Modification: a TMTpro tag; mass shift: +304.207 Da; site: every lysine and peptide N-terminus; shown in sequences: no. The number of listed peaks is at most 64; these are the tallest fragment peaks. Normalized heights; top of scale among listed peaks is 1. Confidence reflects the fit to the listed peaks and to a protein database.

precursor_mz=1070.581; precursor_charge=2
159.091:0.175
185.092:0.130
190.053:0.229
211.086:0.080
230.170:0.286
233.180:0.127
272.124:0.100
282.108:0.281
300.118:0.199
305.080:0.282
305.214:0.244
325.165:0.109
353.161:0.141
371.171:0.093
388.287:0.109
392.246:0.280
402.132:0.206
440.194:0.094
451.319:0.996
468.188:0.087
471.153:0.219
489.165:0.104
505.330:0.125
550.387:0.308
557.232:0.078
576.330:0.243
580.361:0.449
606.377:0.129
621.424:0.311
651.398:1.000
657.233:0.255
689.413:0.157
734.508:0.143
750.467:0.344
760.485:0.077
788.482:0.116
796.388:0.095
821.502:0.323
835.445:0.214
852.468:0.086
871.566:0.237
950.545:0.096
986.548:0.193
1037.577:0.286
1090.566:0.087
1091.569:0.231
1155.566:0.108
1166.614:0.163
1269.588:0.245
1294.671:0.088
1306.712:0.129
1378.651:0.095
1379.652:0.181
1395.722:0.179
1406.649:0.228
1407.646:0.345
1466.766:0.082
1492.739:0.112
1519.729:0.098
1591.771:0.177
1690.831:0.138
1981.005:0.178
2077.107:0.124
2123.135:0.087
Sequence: SLTNDW(+3.99)EDHLAVK [85%]; else another sequence or form [15%]
Elemental formula: C82[13C]14H152N20[15N]4O30 | Monoisotopic mass: 2139.1457 Da | Organism: Mus musculus | Observed mass: 2139.147 Da | Residues whose order the peaks leave open: N4-D5, W6-D8
Identified fragments:
159.091:0.175 <immonium W>
185.092:0.130 <?>
190.053:0.229 <?>
211.086:0.080 <?>
230.170:0.286 <?>
233.180:0.127 <?>
272.124:0.100 <?>
282.108:0.281 <?>
300.118:0.199 <?>
305.080:0.282 <?>
305.214:0.244 <intact tag>
325.165:0.109 <?>
353.161:0.141 <?>
371.171:0.093 <?>
388.287:0.109 <?>
392.246:0.280 <b1>
402.132:0.206 <?>
440.194:0.094 <?>
451.319:0.996 <y1>
468.188:0.087 <?>
471.153:0.219 <?>
489.165:0.104 <?>
505.330:0.125 <b2>
550.387:0.308 <y2>
557.232:0.078 <?>
576.330:0.243 <?>
580.361:0.449 <?>
606.377:0.129 <b3>
621.424:0.311 <y3>
651.398:1.000 <?>
657.233:0.255 <?>
689.413:0.157 <?>
734.508:0.143 <y4>
750.467:0.344 <?>
760.485:0.077 <?>
788.482:0.116 <?>
796.388:0.095 <?>
821.502:0.323 <?>
835.445:0.214 <b5>
852.468:0.086 <?>
871.566:0.237 <y5>
950.545:0.096 <?>
986.548:0.193 <?>
1037.577:0.286 <?>
1090.566:0.087 <?>
1091.569:0.231 <?>
1155.566:0.108 <?>
1166.614:0.163 <?>
1269.588:0.245 <b8>
1294.671:0.088 <?>
1306.712:0.129 <?>
1378.651:0.095 <a9>
1379.652:0.181 <?>
1395.722:0.179 <?>
1406.649:0.228 <b9>
1407.646:0.345 <b9 isotope>
1466.766:0.082 <?>
1492.739:0.112 <?>
1519.729:0.098 <b10>
1591.771:0.177 <?>
1690.831:0.138 <?>
1981.005:0.178 <?>
2077.107:0.124 <?>
2123.135:0.087 <?>

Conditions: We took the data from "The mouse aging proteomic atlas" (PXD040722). Biological source: Mus musculus. Sample details: strain: C57BL/6J; genotype: wild type; mixed in run: ages 6, 15, 24 and 30 months. The peptides result from digestion with trypsin. Which instrument? Orbitrap Fusion Lumos.